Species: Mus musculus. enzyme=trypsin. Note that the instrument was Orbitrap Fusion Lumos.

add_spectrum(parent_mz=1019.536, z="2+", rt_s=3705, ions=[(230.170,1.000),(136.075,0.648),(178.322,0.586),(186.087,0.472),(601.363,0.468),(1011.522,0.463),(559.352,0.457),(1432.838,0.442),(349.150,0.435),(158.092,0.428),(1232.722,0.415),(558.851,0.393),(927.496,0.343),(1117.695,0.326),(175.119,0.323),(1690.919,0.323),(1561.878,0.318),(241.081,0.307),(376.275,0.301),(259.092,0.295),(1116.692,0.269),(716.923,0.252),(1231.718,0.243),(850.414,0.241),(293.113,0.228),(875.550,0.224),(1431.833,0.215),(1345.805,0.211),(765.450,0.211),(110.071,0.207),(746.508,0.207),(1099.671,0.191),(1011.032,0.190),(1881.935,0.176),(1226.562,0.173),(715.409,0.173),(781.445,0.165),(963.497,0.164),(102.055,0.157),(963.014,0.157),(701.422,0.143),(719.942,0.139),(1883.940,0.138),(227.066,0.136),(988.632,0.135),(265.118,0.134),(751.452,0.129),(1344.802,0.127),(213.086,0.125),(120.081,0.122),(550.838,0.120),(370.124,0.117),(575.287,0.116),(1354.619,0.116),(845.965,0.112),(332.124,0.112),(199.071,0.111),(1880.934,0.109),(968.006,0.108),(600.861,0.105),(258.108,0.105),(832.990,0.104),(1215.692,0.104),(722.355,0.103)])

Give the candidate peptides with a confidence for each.
- NAYEESLDQLETLK(tmt)R, 99%

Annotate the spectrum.
intact tag (230.170), imm(Y) (136.075), b2 (186.087), y7(2+)+i (559.352), b3 (349.150), a2 (158.092), y7(2+) (558.851), y7+i (1117.695), y1 (175.119), y7 (1116.692), y8 (1231.718), y5 (875.550), y10 (1431.833), y4 (746.508), y7-NH3 (1099.671), imm(E) (102.055), y6 (988.632), y9 (1344.802), b3-NH3 (332.124)

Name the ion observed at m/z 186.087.
That's b2 at m/z 186.087, in other words the first 2 residues (NA), charge 1+.

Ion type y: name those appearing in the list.
y1, y4, y5, y6, y7, y8, y9 and y10.